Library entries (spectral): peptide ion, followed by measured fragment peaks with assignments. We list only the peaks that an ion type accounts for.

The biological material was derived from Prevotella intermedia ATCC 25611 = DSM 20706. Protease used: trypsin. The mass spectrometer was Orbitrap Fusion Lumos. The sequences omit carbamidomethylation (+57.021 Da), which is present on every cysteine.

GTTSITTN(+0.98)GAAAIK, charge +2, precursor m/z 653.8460
129.102, Intensität 6.9 "y1-18" | 130.086, Intensität 2.8 "y1-17" | 131.081, Intensität 3.6 "a2" |
141.066, Intensität 3.2 "b2-18" | 147.113, Intensität 9.9 "y1" | 159.076, Intensität 6.6 "b2" |
171.076, Intensität 5.9 "internal TS-18" | 173.128, Intensität 3.8 "internal SI-28" | 189.087, Intensität 4.4 "internal TS" |
201.123, Intensität 3.2 "internal SI" | 242.114, Intensität 12.6 "b3-18" | 260.197, Intensität 6.0 "y2" |
329.146, Intensität 24.6 "b4-18" | 331.234, Intensität 9.7 "y3" | 347.157, Intensität 4.7 "b4" |
402.272, Intensität 6.0 "y4" | 442.231, Intensität 7.7 "b5-18" | 530.331, Intensität 17.0 "y6" |
565.804, Intensität 2.9 "y12-18(2+)" | 645.357, Intensität 27.7 "y7" | 746.406, Intensität 34.9 "y8" |
829.443, Intensität 4.7 "y9-18" | 847.453, Intensität 100.0 "y9" | 960.537, Intensität 17.1 "y10" |
1047.568, Intensität 12.3 "y11" | 1148.617, Intensität 4.1 "y12"
P(correct): 0.99

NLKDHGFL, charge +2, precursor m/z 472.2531
86.096, Intensität 46.3 "imm(L/I)" | 87.055, Intensität 10.0 "a1" | 88.039, Intensität 16.6 "imm(D)" |
110.071, Intensität 6.9 "imm(H)" | 120.081, Intensität 72.0 "imm(F)" | 132.102, Intensität 22.2 "y1" |
177.102, Intensität 20.1 "internal GF-28" | 195.088, Intensität 6.2 "internal HG" | 200.139, Intensität 100.0 "a2" |
205.097, Intensität 11.9 "internal GF" | 228.134, Intensität 16.0 "b2" | 253.093, Intensität 11.1 "internal DH" |
279.171, Intensität 20.0 "y2" | 304.661, Intensität 11.7 "b5(2+)" | 310.115, Intensität 8.6 "internal DHG" |
324.659, Intensität 8.5 "b6-17(2+)" | 333.172, Intensität 29.1 "b6(2+)" | 349.685, Intensität 4.8 "y6-18(2+)" |
358.690, Intensität 6.4 "y6(2+)" | 381.189, Intensität 7.8 "internal KDH" | 406.706, Intensität 6.7 "b7(2+)" |
415.233, Intensität 17.3 "y7(2+)" | 438.210, Intensität 19.4 "internal KDHG" | 453.246, Intensität 5.8 "b4-18" |
457.184, Intensität 7.4 "internal DHGF" | 463.741, Intensität 10.7 "parent-17(2+)" | 588.278, Intensität 12.1 "y5" |
608.315, Intensität 8.0 "b5" | 648.312, Intensität 8.1 "b6-17" | 665.337, Intensität 29.0 "b6" |
698.362, Intensität 13.8 "y6-18" | 716.373, Intensität 63.4 "y6" | 812.405, Intensität 5.1 "b7" |
829.457, Intensität 11.9 "y7"
P(correct): 0.99

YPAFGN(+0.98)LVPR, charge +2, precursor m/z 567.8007
86.096, Intensität 9.0 "imm(L/I)" | 120.080, Intensität 9.2 "imm(F)" | 136.075, Intensität 50.2 "imm(Y)" |
141.102, Intensität 20.7 "internal PA-28" | 169.097, Intensität 34.9 "internal PA" | 175.119, Intensität 5.8 "y1" |
191.117, Intensität 4.5 "internal AF-28" | 201.123, Intensität 5.6 "internal N(+0.98)L-28" | 219.112, Intensität 2.7 "internal AF" |
229.118, Intensität 10.9 "internal N(+0.98)L" | 233.128, Intensität 30.9 "a2" | 255.145, Intensität 10.0 "y2-17" |
261.123, Intensität 34.3 "b2" | 272.171, Intensität 17.4 "y2" | 316.165, Intensität 11.6 "internal PAF" |
332.160, Intensität 17.7 "b3" | 371.240, Intensität 9.7 "y3" | 484.325, Intensität 33.4 "y4" |
486.270, Intensität 71.9 "y9(2+)" | 488.214, Intensität 6.6 "internal PAFGN(+0.98)" | 599.352, Intensität 10.7 "y5" |
656.373, Intensität 59.7 "y6" | 803.443, Intensität 83.2 "y7" | 874.479, Intensität 100.0 "y8" |
971.532, Intensität 21.5 "y9"
P(correct): 0.99